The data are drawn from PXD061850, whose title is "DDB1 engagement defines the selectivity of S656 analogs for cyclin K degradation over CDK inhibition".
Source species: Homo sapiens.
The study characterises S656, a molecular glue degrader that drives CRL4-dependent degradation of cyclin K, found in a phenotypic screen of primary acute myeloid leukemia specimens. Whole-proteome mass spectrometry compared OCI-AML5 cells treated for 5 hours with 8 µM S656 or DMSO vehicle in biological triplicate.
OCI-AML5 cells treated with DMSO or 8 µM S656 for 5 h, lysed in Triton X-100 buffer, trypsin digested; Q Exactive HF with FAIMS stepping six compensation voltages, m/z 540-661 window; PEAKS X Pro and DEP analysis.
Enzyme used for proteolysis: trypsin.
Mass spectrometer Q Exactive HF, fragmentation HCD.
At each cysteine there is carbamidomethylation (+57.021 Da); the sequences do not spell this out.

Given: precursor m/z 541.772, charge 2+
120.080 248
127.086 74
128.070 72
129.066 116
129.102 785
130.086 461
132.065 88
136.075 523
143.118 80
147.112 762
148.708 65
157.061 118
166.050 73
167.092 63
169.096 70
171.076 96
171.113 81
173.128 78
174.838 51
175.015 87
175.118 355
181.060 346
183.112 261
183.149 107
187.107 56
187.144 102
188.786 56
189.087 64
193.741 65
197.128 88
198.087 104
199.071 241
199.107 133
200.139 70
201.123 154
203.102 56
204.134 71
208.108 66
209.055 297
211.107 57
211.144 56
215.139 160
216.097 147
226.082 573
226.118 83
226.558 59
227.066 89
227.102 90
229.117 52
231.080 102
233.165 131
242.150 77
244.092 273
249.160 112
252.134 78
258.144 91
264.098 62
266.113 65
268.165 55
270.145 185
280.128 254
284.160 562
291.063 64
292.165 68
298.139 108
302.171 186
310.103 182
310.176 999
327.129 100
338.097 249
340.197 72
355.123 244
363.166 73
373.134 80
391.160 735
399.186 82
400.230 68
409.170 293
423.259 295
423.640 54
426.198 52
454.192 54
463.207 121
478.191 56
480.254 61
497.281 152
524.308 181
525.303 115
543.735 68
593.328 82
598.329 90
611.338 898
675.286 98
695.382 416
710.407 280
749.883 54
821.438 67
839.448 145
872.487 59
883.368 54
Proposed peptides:
* ENEVSTLYK (confidence 99%)
Modified residues: none
Elemental formula: C47H75N11O18
Calculated monoisotopic mass: 1081.5292 Da
Bond coverage: 7 of 8
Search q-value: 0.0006
Protein match: Mixed lineage kinase domain-like protein (MLKL, Q8NB16)
Residues: 211-219
Stretches of unproven order: E1-N2
Peak assignments:
147.112,y1
310.176,y2
423.259,y3
524.308,y4
611.338,y5
710.407,y6
839.448,y7
244.092,b2
373.134,b3
129.102,y1-H2O
130.086,y1-NH3
292.165,y2-H2O
593.328,y5-H2O
821.438,y7-H2O
226.082,b2-H2O
227.066,b2-NH3
355.123,b3-H2O
454.192,b4-H2O
216.097,a2
284.160,int STL-H2O
302.171,int STL
136.075,immonium Y